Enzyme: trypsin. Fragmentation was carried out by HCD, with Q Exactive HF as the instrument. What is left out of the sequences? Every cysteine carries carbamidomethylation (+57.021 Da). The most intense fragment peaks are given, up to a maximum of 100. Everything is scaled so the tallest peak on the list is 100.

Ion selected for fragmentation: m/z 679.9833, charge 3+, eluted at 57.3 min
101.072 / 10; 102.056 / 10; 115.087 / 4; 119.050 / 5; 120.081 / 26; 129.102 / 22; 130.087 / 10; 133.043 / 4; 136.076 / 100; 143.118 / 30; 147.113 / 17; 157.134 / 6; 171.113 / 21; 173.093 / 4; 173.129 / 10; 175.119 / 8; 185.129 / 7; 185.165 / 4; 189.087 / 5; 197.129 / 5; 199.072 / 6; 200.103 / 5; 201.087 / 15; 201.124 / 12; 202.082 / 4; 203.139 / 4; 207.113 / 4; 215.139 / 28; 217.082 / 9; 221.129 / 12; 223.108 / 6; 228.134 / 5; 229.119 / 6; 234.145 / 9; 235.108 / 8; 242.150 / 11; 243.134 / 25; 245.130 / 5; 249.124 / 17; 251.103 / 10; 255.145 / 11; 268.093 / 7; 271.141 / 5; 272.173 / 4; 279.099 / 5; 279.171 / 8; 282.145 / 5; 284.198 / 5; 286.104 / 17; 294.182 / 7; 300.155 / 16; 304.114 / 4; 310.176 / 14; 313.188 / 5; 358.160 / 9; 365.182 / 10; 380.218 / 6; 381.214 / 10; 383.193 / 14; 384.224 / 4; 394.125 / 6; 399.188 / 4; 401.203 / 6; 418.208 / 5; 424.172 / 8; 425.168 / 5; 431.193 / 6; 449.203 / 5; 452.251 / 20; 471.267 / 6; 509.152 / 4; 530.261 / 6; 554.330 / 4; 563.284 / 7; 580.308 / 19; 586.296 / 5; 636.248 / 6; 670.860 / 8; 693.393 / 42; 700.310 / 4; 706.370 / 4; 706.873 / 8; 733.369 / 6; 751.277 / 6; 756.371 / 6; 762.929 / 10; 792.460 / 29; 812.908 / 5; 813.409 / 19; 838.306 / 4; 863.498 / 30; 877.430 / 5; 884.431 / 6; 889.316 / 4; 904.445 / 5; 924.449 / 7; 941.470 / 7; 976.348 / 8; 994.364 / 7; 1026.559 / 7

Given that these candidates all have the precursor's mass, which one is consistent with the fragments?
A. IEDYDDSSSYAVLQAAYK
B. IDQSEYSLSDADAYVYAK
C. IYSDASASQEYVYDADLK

It's A: IEDYDDSSSYAVLQAAYK. Series b and y, matched ions: 14 for A, 3 for B and 1 for C.

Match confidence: confident
Peak labels:
101.072 → immonium Q
102.056 → immonium E
129.102 → y(1)-18
130.087 → y(1)-17
136.076 → immonium Y
147.113 → y(1)
215.139 → a(2)
243.134 → b(2)
271.141 → QAA internal
282.145 → y(5)-17^2+
284.198 → AVL internal
310.176 → y(2)
313.188 → LQA internal
358.160 → b(3)
381.214 → y(3)
384.224 → LQAA internal
394.125 → DYD internal
425.168 → SSSY internal
452.251 → y(4)
509.152 → DYDD internal
563.284 → y(5)-17
580.308 → y(5)
636.248 → b(5)
693.393 → y(6)
751.277 → b(6)
792.460 → y(7)
838.306 → b(7)
863.498 → y(8)
994.364 → b(9)-18
1026.559 → y(9)